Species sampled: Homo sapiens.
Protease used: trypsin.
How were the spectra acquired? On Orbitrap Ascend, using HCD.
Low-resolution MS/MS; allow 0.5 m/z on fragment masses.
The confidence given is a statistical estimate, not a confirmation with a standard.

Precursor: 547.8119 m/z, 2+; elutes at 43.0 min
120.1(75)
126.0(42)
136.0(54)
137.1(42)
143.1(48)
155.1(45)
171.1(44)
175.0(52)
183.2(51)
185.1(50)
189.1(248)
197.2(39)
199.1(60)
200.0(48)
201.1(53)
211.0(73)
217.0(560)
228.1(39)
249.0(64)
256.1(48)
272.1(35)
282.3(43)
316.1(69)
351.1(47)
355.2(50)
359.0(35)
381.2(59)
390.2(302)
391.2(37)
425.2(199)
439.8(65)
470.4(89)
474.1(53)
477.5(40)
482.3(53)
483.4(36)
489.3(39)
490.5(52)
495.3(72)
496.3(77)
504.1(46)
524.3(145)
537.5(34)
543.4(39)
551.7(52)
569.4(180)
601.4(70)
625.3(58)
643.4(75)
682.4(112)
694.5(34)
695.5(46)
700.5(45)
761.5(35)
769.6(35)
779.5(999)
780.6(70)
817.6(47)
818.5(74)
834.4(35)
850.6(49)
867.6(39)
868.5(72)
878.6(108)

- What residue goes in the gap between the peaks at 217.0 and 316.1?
  The step is 99.1; valine (V) has residue mass 99.1 and matches it.

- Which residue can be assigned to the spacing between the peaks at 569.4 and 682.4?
  Spacing 113.0 -> leucine or isoleucine (L/I), residue mass 113.1.

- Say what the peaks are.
  155.1 -> y1; 256.1 -> y2; 355.2 -> y3; 470.4 -> y4; 569.4 -> y5; 682.4 -> y6; 779.5 -> y7; 390.2 -> y7^2; 878.6 -> y8; 217.0 -> b2; 316.1 -> b3; 625.3 -> b6; 761.5 -> y7-18; 199.1 -> b2-18; 189.1 -> a2; 780.6 -> y7 M+1

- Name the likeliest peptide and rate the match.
  - SEVPLVDVTK(+8.01)	99%

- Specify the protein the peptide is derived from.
  Unconventional myosin-Ib (MYO1B, O43795), residues 1027 to 1036.

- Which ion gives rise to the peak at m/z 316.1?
  At m/z 316.1: b3, corresponding to the first 3 residues (SEV), charge 1+.